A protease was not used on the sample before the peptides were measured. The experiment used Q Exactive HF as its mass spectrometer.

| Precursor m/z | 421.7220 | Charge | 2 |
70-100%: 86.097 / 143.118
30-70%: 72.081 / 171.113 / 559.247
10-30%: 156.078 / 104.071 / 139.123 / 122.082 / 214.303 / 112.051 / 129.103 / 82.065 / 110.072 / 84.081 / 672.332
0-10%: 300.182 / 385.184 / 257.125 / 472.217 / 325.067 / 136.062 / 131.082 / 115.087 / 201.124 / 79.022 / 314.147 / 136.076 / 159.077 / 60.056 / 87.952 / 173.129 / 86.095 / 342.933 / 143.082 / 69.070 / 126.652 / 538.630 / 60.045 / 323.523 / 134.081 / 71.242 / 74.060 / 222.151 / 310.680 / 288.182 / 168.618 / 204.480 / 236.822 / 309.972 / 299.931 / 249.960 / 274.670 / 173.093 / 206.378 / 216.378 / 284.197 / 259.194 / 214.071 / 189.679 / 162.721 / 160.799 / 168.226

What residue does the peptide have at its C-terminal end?
Residue: histidine (H).

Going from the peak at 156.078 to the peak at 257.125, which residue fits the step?
Subtraction gives 101.047, which matches the residue mass of threonine (T) (101.048).

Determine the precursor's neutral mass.
First m/z − 1.00728, then × 2: 841.429 Da.

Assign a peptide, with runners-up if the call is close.
1. AVISSAGTH: 99%

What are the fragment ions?
immonium S (60.045) | immonium V (72.081) | immonium T (74.060) | immonium L/I (86.097) | immonium H (110.072) | SA-CO internal (131.082) | a2 (143.118) | y1 (156.078) | SA internal (159.077) | b2 (171.113) | IS-CO internal (173.129) | IS internal (201.124) | y2 (257.125) | b3 (284.197) | y3 (314.147) | y4 (385.184) | y5 (472.217) | y6 (559.247) | y7 (672.332)